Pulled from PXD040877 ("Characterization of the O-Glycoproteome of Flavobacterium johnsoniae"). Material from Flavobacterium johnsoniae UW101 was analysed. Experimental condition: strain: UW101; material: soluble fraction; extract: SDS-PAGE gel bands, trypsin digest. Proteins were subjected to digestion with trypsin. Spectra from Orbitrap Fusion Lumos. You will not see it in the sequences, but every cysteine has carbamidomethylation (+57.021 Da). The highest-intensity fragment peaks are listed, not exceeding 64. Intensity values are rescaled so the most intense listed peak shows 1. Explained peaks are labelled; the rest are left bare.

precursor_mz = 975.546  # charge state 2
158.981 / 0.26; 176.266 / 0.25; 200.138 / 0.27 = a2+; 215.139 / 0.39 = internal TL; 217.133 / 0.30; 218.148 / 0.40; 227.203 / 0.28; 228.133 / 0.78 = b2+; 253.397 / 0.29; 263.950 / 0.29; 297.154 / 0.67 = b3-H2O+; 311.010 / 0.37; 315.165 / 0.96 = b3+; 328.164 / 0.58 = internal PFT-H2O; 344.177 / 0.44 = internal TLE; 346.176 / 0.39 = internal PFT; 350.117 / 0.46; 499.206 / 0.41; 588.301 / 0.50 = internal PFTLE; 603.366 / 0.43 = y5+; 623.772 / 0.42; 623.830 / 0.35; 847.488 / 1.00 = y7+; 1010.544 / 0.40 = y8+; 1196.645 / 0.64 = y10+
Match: INSLNLVSVYPFTLELK
How sure: fairly high, 90%
Chemical formula: C92H148N20O26
Calculated mass: 1949.0874 Da
Intensity explained: 65%
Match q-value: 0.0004
Protein: CD-NTase associated protein 4-like DNA endonuclease domain-containing protein (Fjoh_1154, A5FKT7)
Protein positions: 114-130
Protein's organism: Flavobacterium johnsoniae
Order taken from the database: I1-N2, L4-V7, S8-V9, P11-F12, T13-K17